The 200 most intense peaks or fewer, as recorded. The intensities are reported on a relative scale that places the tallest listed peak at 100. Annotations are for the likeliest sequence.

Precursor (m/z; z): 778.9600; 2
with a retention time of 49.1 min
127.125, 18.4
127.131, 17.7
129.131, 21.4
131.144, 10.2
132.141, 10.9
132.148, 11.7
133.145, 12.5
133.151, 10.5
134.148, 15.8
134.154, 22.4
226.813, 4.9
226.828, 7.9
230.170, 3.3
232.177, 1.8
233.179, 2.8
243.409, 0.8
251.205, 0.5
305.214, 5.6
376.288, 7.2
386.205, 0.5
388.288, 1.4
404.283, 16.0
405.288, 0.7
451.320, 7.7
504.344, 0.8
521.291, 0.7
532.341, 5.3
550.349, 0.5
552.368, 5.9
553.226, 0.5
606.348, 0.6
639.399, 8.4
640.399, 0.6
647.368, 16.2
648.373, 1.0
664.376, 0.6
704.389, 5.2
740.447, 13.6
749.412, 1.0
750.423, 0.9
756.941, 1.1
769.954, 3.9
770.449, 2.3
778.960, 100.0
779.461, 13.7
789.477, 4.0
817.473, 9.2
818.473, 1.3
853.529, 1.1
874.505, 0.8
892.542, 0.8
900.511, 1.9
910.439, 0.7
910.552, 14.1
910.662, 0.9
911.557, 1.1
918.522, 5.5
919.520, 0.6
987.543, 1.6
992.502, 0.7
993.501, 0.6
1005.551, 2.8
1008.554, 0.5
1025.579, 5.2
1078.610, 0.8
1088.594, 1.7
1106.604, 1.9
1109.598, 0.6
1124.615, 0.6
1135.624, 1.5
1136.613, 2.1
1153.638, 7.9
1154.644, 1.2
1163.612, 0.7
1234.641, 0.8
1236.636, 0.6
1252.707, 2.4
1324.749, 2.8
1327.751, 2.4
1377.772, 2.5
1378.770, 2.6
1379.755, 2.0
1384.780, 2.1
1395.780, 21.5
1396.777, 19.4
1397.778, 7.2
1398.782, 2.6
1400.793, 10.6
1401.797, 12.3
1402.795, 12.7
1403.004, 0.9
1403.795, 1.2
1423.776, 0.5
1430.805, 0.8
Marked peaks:
| m/z | ion |
|---|---|
| 778.960 | parent++ |
| 134.154 | reporter ion |
| 129.131 | reporter ion |
| 127.125 | reporter ion |
| 127.131 | reporter ion |
| 647.368 | b3 |
| 404.283 | b1 |
| 134.148 | reporter ion |
| 910.552 | y6 |
| 779.461 | parent++ M+1 |
| 740.447 | y4 |
| 133.145 | reporter ion |
| 132.148 | reporter ion |
| 132.141 | reporter ion |
| 133.151 | reporter ion |
| 131.144 | reporter ion |
| 817.473 | b5 |
| 639.399 | y3 |
| 1153.638 | y8 |
| 451.320 | y1 |
| 376.288 | a1 |
| 552.368 | y2 |
| 305.214 | tag ion |
| 918.522 | b6 |
| 532.341 | b2 |
| 1025.579 | y7 |
| 704.389 | b4 |
| 789.477 | a5 |
| 769.954 | parent-H2O++ |
| 1005.551 | b7 |
| 770.449 | parent-H2O++ M+1 |
| 1136.613 | y8-NH3 |
| 1106.604 | b8 |
| 900.511 | b6-H2O |
| 1088.594 | b8-H2O |
| 987.543 | b7-H2O |
| 1135.624 | y8-H2O |
| 818.473 | b5 M+1 |
| 1154.644 | y8 M+1 |
| 911.557 | y6 M+1 |
| 853.529 | y5 |
| 648.373 | b3 M+1 |
| 1078.610 | a8 |
| 504.344 | a2 |
| 892.542 | y6-H2O |
| 405.288 | b1 M+1 |
| 640.399 | y3 M+1 |
| 919.520 | b6 M+1 |
| 1008.554 | y7-NH3 |
Leading candidate: (tmtpro)-VQDGITSTK(tmtpro)
ID confidence: secure
Next best: nothing close
Modified residues: a TMTpro tag on the N-terminus and a TMTpro tag on K9
Calculated monoisotopic mass: 1555.9067 Da
Mass error: -0.8 ppm
Intensity explained: 75%
Cleavages seen: 8 of 8
Source protein: Outer membrane protein beta-barrel domain-containing protein (Bd2526, Q6MK84)
Location: 65-73
Protein's organism: Bdellovibrio bacteriovorus
Precursor neutral mass: 1555.905 Da

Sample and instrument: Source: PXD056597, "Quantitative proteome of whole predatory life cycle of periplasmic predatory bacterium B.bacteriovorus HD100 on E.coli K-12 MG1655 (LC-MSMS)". Biological source: Bdellovibrio bacteriovorus HD100. Conditions of this sample: strain: HD100 and K-12 MG1655; material: cell pellet; genotype: wild type; medium: Ca/HEPES buffer. Protein digestion was performed with trypsin. Spectrometer: Orbitrap Fusion Lumos.